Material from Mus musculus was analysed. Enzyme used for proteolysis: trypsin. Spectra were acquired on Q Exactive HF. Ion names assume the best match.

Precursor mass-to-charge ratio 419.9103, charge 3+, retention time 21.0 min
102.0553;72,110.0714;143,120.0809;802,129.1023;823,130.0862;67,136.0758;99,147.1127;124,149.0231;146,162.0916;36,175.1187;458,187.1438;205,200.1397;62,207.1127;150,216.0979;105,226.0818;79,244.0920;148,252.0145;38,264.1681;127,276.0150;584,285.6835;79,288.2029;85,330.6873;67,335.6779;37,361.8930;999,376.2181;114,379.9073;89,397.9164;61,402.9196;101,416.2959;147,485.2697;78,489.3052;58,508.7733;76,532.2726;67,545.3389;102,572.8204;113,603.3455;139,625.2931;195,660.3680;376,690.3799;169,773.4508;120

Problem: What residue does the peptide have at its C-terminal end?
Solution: K (lysine).

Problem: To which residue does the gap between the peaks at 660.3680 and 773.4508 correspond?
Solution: The spacing comes out at 113.0828. That corresponds to leucine or isoleucine (L/I), residue mass 113.0841.

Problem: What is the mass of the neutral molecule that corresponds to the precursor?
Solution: A neutral mass of 1256.709 Da follows from (m/z − 1.00728) × 3.

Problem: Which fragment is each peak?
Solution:
102.06 E immonium
129.10 y1-H2O
130.09 y1-NH3
147.11 y1
200.14 y3-NH3++
264.17 y4-H2O++
330.69 y5++
416.30 y3
485.27 b4
508.77 y8++
545.34 y4
572.82 y9++
660.37 y5
773.45 y6

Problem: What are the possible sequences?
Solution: LKNELN(+0.98)ELRK
Estimated confidence: 0.99

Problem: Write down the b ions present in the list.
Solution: b4.